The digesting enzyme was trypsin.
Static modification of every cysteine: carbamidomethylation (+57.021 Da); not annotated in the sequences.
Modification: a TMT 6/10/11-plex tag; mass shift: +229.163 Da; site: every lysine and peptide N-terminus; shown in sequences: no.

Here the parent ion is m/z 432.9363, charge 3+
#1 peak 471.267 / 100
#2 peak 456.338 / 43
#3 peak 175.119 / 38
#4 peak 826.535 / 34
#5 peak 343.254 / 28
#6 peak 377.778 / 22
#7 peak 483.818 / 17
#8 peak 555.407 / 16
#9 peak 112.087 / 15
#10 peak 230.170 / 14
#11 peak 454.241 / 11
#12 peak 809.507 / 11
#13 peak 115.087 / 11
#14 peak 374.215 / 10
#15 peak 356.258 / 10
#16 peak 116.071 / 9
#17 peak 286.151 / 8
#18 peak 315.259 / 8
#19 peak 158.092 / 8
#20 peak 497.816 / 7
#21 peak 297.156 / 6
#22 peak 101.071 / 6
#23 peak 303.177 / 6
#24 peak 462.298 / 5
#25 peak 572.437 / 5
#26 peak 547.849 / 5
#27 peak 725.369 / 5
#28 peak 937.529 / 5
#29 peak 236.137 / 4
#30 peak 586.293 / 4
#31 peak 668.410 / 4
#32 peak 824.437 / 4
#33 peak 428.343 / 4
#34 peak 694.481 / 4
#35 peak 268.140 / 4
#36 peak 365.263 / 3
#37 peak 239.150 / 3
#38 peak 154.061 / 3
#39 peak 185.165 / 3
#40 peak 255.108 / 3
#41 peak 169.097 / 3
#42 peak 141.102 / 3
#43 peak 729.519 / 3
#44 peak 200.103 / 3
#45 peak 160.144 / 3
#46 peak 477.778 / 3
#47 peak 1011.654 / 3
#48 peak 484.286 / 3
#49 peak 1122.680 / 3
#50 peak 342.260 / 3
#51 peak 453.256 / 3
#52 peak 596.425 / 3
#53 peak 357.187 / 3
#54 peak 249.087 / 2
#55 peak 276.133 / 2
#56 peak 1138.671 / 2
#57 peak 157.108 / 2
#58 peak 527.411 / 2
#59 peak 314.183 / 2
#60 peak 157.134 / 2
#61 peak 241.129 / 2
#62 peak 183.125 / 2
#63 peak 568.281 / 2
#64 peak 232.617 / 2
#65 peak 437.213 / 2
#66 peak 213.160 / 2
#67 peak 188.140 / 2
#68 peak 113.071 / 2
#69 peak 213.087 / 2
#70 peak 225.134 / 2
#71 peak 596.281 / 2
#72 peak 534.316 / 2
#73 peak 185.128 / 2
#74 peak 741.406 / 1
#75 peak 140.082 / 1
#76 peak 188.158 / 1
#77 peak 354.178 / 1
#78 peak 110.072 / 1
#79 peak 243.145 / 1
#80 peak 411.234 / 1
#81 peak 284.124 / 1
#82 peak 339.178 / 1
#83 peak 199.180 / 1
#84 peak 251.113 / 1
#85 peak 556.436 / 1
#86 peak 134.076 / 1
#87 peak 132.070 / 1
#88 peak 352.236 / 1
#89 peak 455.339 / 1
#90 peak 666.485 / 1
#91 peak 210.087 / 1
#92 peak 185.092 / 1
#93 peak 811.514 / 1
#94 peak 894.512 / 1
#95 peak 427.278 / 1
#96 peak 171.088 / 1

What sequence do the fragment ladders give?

The 3+ precursor ion, m/z 432.9363, has neutral mass 1295.787 Da.

y ladder from the C-terminus, baseline water + proton = 19.018:
y1 175.119: +156.101 = R
y2 303.177: +128.058 = Q
y3 374.215: +71.038 = A
y4 471.267: +97.052 = P
y5 586.293: +115.026 = D
Last y ion to whole peptide (MH+): 710.50 = an unresolved gap

b ions in order from the N-terminus, measured from a proton (1.007):
b1 343.254: +342.247 = L/I with the terminal +229.16
b2 456.338: +113.084 = L/I
b3 555.407: +99.069 = V
b5 826.535: +271.128 = a gap consistent with D + R
b ion 1122.680: +296.145 = an unresolved gap
Beyond the last b ion, up to the whole peptide (MH+, less water): 156.10 = R

Across the two ladders, b 555.407 to the complement of y 586.293: 156.10 = R

This spectrum was matched to LLVRDPAQR, which has a computed mass of 1295.788 Da. The mass differences alone cannot distinguish L from I.

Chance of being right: 99%
Assigned peaks:
y4 471.27
b2 456.34
y1 175.12
b5 826.54
b1 343.25
b3 555.41
imm(R-NH3) 112.09
intact tag 230.17
y4-NH3 454.24
b5-NH3 809.51
y3 374.22
b4(2+) 356.26
y2-NH3 286.15
a1 315.26
y1-NH3 158.09
b7(2+) 497.82
PAQ internal 297.16
imm(Q) 101.07
y2 303.18
b6(2+) 462.30
y6-NH3 725.37
y8-NH3 937.53
y4(2+) 236.14
y5 586.29
y7-NH3 824.44
a2 428.34
b4-NH3 694.48
LV-CO internal 185.17
PA internal 169.10
PA-CO internal 141.10
AQ internal 200.10
y8(2+) 477.78
LVRD internal 484.29
b8 1122.68
y4-H2O 453.26
y3-NH3 357.19
y1-H2O 157.11
a3 527.41
y5-H2O 568.28
LV internal 213.16
DP internal 213.09
DPA internal 284.12
DP-CO internal 185.09